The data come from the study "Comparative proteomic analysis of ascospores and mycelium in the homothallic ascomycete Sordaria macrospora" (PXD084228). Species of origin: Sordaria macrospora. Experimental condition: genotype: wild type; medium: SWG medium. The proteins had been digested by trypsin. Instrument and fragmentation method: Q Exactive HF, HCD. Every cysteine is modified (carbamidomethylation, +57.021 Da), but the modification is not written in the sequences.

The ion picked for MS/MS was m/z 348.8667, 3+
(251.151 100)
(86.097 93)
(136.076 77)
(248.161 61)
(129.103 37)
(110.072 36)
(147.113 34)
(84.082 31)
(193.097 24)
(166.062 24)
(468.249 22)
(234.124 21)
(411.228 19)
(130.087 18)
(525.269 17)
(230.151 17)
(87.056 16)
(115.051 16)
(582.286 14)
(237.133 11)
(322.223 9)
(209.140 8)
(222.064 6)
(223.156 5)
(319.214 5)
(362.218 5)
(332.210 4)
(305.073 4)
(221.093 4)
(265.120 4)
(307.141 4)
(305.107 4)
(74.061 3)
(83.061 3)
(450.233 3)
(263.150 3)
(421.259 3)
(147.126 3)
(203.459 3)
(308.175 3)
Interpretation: IHVLGGGYTK [secure]
Theoretical neutral mass: 1043.5764 Da | Precursor error: +1.8 ppm | Share of listed intensity explained: 89% | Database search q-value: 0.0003 | Protein match: CRAL-TRIO domain-containing protein (SMACR_03703, A0A8S9A4I2) | Protein positions: 238-247 | Taxon: Sordaria macrospora | Residues whose order the peaks leave open: I1-H2, V3-L4
Marked peaks:
ion	m/z
y1	147.113
y1++	74.061
y2	248.161
y3	411.228
y4	468.249
y5	525.269
y6	582.286
b2	251.151
y1-H2O	129.103
y1-NH3	130.087
y2-H2O	230.151
y4-H2O	450.233
b3-H2O	332.210
a2	223.156
a3	322.223
internal-GG-CO	87.056
internal-GG	115.051
internal-GY-CO	193.097
internal-HV-CO	209.140
internal-GY	221.093
internal-HV	237.133
internal-YT	265.120
imm. K-NH3	84.082
imm. L/I	86.097
imm. H	110.072
imm. Y	136.076